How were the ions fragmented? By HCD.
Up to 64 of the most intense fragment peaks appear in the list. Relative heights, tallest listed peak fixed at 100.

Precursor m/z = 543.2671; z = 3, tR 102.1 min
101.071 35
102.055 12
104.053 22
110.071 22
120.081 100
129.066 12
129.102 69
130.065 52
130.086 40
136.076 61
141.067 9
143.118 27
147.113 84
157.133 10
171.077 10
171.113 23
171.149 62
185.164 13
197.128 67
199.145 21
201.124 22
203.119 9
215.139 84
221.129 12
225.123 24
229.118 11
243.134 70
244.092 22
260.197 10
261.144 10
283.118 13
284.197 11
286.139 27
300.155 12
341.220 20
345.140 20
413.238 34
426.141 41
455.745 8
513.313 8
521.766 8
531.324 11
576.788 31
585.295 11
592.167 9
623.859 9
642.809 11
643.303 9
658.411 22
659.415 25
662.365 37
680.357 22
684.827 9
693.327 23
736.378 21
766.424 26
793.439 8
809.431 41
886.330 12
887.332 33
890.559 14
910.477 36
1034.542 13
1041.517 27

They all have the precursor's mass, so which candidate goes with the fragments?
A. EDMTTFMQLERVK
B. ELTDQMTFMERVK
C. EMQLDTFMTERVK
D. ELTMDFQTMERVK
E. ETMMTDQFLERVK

Choice B (ELTDQMTFMERVK). b and y ions matched: 2 for A, 11 for B, 4 for C, 6 for D and 2 for E.

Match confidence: very high, 99%
Annotation:
- 101.071: Imm-Q
- 102.055: a1
- 104.053: Imm-M
- 120.081: Imm-F
- 129.102: y1-H2O
- 130.086: y1-NH3
- 147.113: y1
- 215.139: a2
- 225.123: b2-H2O
- 243.134: b2
- 244.092: int. DQ
- 345.140: int. TDQ
- 455.745: y7++
- 513.313: y4-H2O
- 531.324: y4
- 576.788: y9-NH3++
- 585.295: y9++
- 642.809: y10++
- 662.365: y5
- 684.827: y11-NH3++
- 693.327: y11++
- 809.431: y6
- 910.477: y7
- 1041.517: y8